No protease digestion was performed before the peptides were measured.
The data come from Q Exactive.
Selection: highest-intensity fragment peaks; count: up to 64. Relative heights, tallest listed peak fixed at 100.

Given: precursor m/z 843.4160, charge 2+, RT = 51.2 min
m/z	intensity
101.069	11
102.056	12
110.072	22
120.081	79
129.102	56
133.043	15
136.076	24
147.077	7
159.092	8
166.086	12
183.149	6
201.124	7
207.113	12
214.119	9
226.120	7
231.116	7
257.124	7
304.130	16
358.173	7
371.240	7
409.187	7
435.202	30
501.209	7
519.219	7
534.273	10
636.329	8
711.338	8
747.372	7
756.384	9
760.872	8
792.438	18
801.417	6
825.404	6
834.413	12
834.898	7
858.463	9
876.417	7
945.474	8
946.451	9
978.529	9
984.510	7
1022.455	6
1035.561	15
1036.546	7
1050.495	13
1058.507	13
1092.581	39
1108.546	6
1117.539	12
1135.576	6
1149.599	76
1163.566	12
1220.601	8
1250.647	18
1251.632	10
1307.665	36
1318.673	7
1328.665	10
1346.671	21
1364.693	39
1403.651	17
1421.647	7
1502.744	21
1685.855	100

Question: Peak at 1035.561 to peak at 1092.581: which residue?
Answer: Gap of 57.020 observed, consistent with residue mass 57.021 for glycine (G).

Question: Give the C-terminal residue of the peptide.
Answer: Phenylalanine [F].

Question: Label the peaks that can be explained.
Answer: 120.081 Imm-F, 147.077 a2, 166.086 y1, 214.119 internal GGV, 304.130 b3-H2O, 519.219 b6-H2O, 636.329 y7, 711.338 b17^2, 747.372 y17-H2O^2, 756.384 y17^2, 760.872 b18^2, 792.438 y8, 834.413 prec-H2O^2, 834.898 prec-NH3^2, 978.529 y10, 1035.561 y11, 1050.495 b12, 1092.581 y12, 1149.599 y13, 1163.566 b13, 1220.601 b14, 1250.647 y14, 1307.665 y15, 1364.693 y16, 1403.651 b17-H2O, 1502.744 b18-H2O

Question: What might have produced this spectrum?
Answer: SSFGGTGGGSVRIGSGGVF
Confidence: very strong

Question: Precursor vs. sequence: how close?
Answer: The theoretical value, m/z 843.4157, yields a relative error of +0.3 ppm.

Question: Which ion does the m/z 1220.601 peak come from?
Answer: Peak m/z 1220.601 -> b14: the first 14 residues (SSFGGTGGGSVRIG), charge 1+.

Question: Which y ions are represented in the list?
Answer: y1, y7, y8, y10, y11, y12, y13, y14, y15, y16 and y17.